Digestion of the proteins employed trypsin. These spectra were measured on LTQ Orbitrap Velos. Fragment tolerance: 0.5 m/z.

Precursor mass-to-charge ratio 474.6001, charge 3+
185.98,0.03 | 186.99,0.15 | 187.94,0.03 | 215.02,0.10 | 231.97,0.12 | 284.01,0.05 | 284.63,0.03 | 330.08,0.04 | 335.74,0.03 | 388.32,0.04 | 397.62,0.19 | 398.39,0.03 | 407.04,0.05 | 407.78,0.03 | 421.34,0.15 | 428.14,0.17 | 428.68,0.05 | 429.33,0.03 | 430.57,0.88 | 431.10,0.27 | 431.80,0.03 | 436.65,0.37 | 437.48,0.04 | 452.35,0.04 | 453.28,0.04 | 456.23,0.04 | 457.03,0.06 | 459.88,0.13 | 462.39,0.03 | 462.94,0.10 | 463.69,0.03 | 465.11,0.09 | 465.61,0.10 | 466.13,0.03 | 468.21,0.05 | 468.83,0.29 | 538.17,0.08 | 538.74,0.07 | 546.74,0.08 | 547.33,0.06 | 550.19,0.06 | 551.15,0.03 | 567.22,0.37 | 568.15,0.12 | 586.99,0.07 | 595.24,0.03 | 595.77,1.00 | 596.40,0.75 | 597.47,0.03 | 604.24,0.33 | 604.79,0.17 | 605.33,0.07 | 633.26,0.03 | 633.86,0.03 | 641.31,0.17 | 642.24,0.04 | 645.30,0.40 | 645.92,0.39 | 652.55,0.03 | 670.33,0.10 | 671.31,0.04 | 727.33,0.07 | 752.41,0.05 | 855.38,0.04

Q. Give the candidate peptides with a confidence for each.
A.
#1 TIDRLAGKPTHVN	99%

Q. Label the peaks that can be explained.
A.
m/z 595.77: b(11)++
m/z 430.57: b(12)+++
m/z 645.30: b(12)++
m/z 567.22: y(5)
m/z 604.24: y(11)++
m/z 428.14: b(8)++
m/z 186.99: a(2)
m/z 459.88: y(9)-H2O++
m/z 231.97: y(2)
m/z 568.15: y(5) isotope
m/z 670.33: b(6)
m/z 215.02: b(2)
m/z 546.74: y(10)++
m/z 727.33: b(7)
m/z 752.41: y(7)
m/z 330.08: b(3)
m/z 855.38: b(8)
m/z 671.31: b(6) isotope
m/z 335.74: b(6)++

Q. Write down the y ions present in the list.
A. y2, y5, y7, y10 and y11.

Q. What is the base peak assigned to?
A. The m/z 595.77 peak is b(11)++, meaning the first 11 residues (TIDRLAGKPTH), charge 2+.